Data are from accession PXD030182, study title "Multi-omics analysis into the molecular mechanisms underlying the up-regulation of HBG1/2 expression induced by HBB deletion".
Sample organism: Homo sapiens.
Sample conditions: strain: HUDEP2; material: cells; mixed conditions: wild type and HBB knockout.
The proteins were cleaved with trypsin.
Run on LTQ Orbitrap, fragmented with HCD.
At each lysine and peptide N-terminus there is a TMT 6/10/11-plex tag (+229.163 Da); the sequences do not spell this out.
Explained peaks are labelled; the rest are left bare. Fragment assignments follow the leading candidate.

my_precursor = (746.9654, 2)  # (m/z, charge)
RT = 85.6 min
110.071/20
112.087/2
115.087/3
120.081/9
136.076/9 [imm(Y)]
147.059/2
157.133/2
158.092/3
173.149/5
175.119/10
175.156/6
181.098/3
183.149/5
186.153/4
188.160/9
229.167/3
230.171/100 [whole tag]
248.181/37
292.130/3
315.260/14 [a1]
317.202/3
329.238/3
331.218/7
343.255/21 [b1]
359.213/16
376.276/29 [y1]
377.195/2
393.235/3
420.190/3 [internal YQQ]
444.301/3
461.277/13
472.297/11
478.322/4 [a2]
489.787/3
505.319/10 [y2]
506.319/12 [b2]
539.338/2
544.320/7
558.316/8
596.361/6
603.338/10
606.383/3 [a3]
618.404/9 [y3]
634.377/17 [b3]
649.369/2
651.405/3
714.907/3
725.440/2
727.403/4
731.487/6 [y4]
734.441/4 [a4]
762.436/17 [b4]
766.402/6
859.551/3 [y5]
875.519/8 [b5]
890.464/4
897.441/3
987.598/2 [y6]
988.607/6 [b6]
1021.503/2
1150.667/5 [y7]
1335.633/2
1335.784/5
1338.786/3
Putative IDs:
- LYQQIIEK [99%]
Modifications: only the fixed ones | Error: +6.4 ppm | Share of listed intensity explained: 52% | Bonds covered: 7 of 7 | Measured neutral mass: 1491.916 Da | Order not shown by the fragments: none